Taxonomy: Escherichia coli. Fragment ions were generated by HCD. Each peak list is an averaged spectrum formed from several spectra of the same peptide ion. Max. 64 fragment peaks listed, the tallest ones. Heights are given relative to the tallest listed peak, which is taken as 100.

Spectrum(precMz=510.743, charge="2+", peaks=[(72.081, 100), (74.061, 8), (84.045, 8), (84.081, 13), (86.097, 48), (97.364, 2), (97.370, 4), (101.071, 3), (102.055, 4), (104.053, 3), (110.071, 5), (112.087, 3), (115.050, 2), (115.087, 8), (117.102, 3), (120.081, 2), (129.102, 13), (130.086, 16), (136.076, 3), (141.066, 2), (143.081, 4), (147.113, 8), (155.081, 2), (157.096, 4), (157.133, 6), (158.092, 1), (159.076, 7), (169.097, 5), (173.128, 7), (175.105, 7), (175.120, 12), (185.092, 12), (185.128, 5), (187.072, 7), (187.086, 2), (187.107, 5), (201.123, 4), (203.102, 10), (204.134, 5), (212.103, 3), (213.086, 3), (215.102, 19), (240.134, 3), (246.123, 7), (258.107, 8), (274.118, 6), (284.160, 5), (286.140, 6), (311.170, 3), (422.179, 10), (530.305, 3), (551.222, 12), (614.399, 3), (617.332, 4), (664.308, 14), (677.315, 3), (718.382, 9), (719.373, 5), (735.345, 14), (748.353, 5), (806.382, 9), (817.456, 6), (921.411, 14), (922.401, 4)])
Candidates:
1. VN(+0.98)AALESC(+57.02)R 0.99
Molecular formula: C40H69N13O16S | Matched intensity: 61% | Cleavages seen: 7 of 8 | Protein match: Probable phosphoglycerate mutase GpmB (gpmB, P0A7A2) | Organism: Escherichia coli
Peaks accounted for: 175.120 -> y1, 422.179 -> y3, 551.222 -> y4, 664.308 -> y5, 735.345 -> y6, 806.382 -> y7, 921.411 -> y8, 215.102 -> b2, 286.140 -> b3, 158.092 -> y1-17, 187.107 -> a2, 115.087 -> int AA-28, 143.081 -> int AA, 157.133 -> int AL-28, 159.076 -> int N(+0.98)A-28, 185.128 -> int AL, 187.072 -> int N(+0.98)A, 258.107 -> int N(+0.98)AA, 72.081 -> imm. V, 84.045 -> imm. E-18, 86.097 -> imm. L/I, 102.055 -> imm. E, 112.087 -> imm. R-17, 922.401 -> y8 M+1